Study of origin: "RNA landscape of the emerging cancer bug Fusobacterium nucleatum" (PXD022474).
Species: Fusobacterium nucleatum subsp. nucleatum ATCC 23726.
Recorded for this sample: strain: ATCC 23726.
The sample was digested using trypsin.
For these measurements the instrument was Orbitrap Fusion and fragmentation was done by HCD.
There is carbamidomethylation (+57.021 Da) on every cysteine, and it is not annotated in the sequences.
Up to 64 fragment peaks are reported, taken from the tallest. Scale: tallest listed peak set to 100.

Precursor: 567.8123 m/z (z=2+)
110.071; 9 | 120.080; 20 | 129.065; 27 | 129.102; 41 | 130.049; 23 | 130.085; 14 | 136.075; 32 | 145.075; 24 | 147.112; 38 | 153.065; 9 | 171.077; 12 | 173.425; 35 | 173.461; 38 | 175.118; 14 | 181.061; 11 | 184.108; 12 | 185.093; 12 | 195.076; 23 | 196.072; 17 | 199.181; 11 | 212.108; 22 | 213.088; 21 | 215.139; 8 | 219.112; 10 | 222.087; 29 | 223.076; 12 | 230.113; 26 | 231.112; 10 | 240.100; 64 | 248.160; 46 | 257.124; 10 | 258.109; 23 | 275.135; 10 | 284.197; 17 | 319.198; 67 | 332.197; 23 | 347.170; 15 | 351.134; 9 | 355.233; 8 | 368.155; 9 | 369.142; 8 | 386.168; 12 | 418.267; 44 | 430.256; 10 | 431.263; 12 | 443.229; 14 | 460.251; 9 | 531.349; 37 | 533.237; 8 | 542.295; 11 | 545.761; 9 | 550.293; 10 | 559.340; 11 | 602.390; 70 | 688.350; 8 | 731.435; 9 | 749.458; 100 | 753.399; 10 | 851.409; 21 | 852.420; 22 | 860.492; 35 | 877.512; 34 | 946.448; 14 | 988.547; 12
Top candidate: (ac)-NTQFALVATK [0.85]
Calculated monoisotopic mass: 1133.6081 Da | Precursor mass error: +1.7 ppm | Bond coverage: 8 of 9 | Protein match: 3-oxoacyl-[acyl-carrier-protein] synthase 2 (fabF, D5RC74) | Observed mass: 1133.610 Da
Fragment assignments:
110.071; 9 (n/a) | 120.080; 20 (immonium F) | 129.065; 27 (a1) | 129.102; 41 (y1-H2O) | 130.049; 23 (n/a) | 130.085; 14 (y1-NH3) | 136.075; 32 (n/a) | 145.075; 24 (n/a) | 147.112; 38 (y1) | 153.065; 9 (n/a) | 171.077; 12 (n/a) | 173.425; 35 (n/a) | 173.461; 38 (n/a) | 175.118; 14 (n/a) | 181.061; 11 (n/a) | 184.108; 12 (n/a) | 185.093; 12 (n/a) | 195.076; 23 (n/a) | 196.072; 17 (n/a) | 199.181; 11 (n/a) | 212.108; 22 (n/a) | 213.088; 21 (n/a) | 215.139; 8 (n/a) | 219.112; 10 (FA internal) | 222.087; 29 (n/a) | 223.076; 12 (n/a) | 230.113; 26 (a2) | 231.112; 10 (n/a) | 240.100; 64 (b2-H2O) | 248.160; 46 (y2) | 257.124; 10 (n/a) | 258.109; 23 (b2) | 275.135; 10 (n/a) | 284.197; 17 (ALV internal) | 319.198; 67 (y3) | 332.197; 23 (FAL internal) | 347.170; 15 (QFA internal) | 351.134; 9 (n/a) | 355.233; 8 (ALVA internal) | 368.155; 9 (b3-H2O) | 369.142; 8 (b3-NH3) | 386.168; 12 (b3) | 418.267; 44 (y4) | 430.256; 10 (y8-H2O++) | 431.263; 12 (FALV internal) | 443.229; 14 (n/a) | 460.251; 9 (n/a) | 531.349; 37 (y5) | 533.237; 8 (b4) | 542.295; 11 (n/a) | 545.761; 9 (n/a) | 550.293; 10 (n/a) | 559.340; 11 (n/a) | 602.390; 70 (y6) | 688.350; 8 (n/a) | 731.435; 9 (n/a) | 749.458; 100 (y7) | 753.399; 10 (n/a) | 851.409; 21 (n/a) | 852.420; 22 (n/a) | 860.492; 35 (y8-NH3) | 877.512; 34 (y8) | 946.448; 14 (n/a) | 988.547; 12 (n/a)